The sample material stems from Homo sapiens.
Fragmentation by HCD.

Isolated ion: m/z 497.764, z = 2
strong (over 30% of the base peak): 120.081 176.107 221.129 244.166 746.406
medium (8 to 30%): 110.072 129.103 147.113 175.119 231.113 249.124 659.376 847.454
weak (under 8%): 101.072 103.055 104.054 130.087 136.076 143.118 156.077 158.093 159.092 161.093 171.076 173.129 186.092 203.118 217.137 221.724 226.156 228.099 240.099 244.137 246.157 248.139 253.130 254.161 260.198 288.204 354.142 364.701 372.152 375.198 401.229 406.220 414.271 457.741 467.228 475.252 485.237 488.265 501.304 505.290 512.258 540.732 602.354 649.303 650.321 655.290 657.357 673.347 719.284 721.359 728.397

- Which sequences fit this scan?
  * FTSGTSGLPK	confident

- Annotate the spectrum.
  120.081 -> imm F, 129.103 -> y1-18, 130.087 -> y1-17, 147.113 -> y1, 221.129 -> a2, 226.156 -> y2-18, 231.113 -> b2-18, 244.166 -> y2, 249.124 -> b2, 364.701 -> y8-18^2+, 414.271 -> y4, 501.304 -> y5, 602.354 -> y6, 659.376 -> y7, 728.397 -> y8-18, 746.406 -> y8, 847.454 -> y9

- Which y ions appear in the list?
  y1, y2, y4, y5, y6, y7, y8 and y9.